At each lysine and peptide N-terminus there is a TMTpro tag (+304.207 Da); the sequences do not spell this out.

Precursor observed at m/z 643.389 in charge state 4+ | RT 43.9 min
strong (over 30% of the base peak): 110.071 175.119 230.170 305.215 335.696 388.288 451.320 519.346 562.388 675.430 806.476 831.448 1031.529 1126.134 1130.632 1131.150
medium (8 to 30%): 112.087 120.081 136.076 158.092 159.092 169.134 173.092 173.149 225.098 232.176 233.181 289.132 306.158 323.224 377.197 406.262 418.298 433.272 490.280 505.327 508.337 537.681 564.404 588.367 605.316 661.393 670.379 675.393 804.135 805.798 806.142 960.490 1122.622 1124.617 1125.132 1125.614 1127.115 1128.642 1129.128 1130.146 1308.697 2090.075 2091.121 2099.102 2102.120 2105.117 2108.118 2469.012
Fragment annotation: y1 +R 175.119; y2 +M 306.158; y3 +A 377.197; y4 +L 490.280; y7 +NQV 831.448; y8 +E 960.490; y9 +A 1031.529; b1 +Q 433.272; b6+++ 537.681; b9+++ +ENQ 661.393; y1-NH3 158.092; y2-NH3 289.132; imm R-NH3 112.087; intact tag 305.215
Best hit: QKLEKAENQVLAMR
Conf.: high, 99%
Other possibilities: none found
Modified residues: only the fixed ones; Intensity explained: 24%; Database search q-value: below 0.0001; Protein match: B-cell receptor-associated protein 31 (BCAP31, P51572); Residues: 200-213; Neutral mass: 2569.527 Da; Residues whose order the peaks leave open: K2-K5, N8-Q9

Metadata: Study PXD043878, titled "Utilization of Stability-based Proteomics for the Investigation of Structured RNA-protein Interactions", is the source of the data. Taxonomy: Homo sapiens. Experimental condition: strain: LNCaP; material: nuclear lysate. Digestion protease: trypsin. Acquisition details: instrument Orbitrap Exploris 480, fragmentation HCD.